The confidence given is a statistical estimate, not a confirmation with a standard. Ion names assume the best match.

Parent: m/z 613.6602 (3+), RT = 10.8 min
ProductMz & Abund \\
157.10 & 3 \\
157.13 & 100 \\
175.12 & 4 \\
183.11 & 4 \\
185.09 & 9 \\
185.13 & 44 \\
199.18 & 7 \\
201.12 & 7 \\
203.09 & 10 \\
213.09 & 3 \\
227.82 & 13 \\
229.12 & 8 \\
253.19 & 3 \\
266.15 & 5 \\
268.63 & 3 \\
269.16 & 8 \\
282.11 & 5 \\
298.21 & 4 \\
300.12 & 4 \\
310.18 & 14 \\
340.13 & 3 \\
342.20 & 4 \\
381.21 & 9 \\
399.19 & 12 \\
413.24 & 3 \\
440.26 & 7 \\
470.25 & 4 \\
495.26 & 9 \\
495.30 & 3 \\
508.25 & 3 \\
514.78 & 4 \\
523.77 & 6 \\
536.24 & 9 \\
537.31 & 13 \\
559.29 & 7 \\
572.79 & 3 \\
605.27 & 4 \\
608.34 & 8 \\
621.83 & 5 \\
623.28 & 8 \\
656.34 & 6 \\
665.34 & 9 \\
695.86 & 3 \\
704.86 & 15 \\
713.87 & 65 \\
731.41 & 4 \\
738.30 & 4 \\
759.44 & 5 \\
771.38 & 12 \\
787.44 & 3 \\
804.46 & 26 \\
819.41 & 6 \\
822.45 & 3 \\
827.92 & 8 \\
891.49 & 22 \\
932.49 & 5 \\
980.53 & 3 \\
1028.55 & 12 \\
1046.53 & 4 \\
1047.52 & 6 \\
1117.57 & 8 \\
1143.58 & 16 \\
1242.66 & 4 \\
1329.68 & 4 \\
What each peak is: 157.10 = PS-CO internal, 157.13 = a2, 185.09 = PS internal, 185.13 = b2, 201.12 = LD-CO internal, 213.09 = DP internal, 229.12 = LD internal, 282.11 = DPS-H2O internal, 298.21 = b3, 300.12 = DPS internal, 310.18 = y2, 340.13 = DHS internal, 342.20 = LLD internal, 381.21 = y3, 399.19 = DPSV internal, 413.24 = b4, 495.26 = y4, 495.30 = PVLNA internal, 514.78 = y9^2+, 536.24 = PSVDH internal, 608.34 = y5, 621.83 = y11^2+, 623.28 = PSVDHS internal, 656.34 = y12-H2O^2+, 665.34 = y12^2+, 704.86 = y13-H2O^2+, 713.87 = y13^2+, 771.38 = y14^2+, 787.44 = y7-NH3, 804.46 = y7, 819.41 = y15-NH3^2+, 827.92 = y15^2+, 891.49 = y8, 1028.55 = y9, 1143.58 = y10, 1242.66 = y11, 1329.68 = y12
Likeliest peptide: ALLDPSVDHSPVLNAYK
Estimated probability: 0.99
Modifications: none
Calculated monoisotopic mass: 1837.9574 Da

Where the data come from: Protease: trypsin. The instrument used was Orbitrap Exploris 240.